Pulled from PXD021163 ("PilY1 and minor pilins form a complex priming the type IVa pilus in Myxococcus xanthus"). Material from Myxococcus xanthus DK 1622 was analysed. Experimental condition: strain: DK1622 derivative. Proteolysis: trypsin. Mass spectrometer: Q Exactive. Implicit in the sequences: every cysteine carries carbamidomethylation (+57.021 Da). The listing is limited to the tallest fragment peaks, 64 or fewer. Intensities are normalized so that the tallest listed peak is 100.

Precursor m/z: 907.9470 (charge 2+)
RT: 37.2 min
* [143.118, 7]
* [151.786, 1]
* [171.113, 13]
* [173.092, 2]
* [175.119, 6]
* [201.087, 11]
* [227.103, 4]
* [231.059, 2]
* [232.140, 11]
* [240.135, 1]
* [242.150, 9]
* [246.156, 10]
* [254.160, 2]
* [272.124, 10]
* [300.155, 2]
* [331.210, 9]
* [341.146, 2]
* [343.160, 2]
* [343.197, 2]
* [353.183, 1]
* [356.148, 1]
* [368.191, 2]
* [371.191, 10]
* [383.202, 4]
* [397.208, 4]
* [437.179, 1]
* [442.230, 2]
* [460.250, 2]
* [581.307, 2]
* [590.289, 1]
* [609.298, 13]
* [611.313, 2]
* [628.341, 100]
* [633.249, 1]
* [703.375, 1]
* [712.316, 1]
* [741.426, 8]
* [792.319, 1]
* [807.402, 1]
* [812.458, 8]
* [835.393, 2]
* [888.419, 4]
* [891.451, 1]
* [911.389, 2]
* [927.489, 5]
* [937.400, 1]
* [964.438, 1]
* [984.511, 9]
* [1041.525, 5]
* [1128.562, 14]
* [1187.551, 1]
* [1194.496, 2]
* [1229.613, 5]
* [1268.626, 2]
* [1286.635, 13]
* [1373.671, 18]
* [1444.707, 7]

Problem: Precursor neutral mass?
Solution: Mass (neutral) 1813.879 Da, computed as (m/z − 1.00728) × 2.

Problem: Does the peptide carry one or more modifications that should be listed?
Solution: None.

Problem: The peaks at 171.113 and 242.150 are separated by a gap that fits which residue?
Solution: The step is 71.037; alanine (A) has residue mass 71.037 and matches it.

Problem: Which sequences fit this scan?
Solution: AVAEASGTSNDAIPAEVGR
How sure: 0.99

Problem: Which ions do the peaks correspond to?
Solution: y1 +R = 175.119; y2 +G = 232.140; y3 +V = 331.210; y4 +E = 460.250; y6 +PA = 628.341; y7 +I = 741.426; y8 +A = 812.458; y9 +D = 927.489; y10 +N = 1041.525; y11 +S = 1128.562; y12 +T = 1229.613; y13 +G = 1286.635; y14 +S = 1373.671; y15 +A = 1444.707; b2 +AV = 171.113; b3 +A = 242.150; b4 +E = 371.191; b5 +A = 442.230; b13 = 1187.551; y6-NH3 = 611.313; y13-H2O = 1268.626; b4-H2O = 353.183; a2 = 143.118; a4 = 343.197; AE-CO internal = 173.092; AE internal = 201.087; AEA internal = 272.124; VAE internal = 300.155; DAIP internal = 397.208

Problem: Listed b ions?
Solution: b2, b3, b4, b5 and b13.

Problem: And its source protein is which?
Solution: Mechanosensitive ion channel/cyclic nucleotide-binding domain protein (MXAN_2799, Q1D8K7), residues 491 to 509.

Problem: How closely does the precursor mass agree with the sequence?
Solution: Theoretical m/z = 907.9476, thus error = -0.6 ppm.

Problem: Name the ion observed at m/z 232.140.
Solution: m/z 232.140, ion y2, the last 2 residues (GR), charge 1+.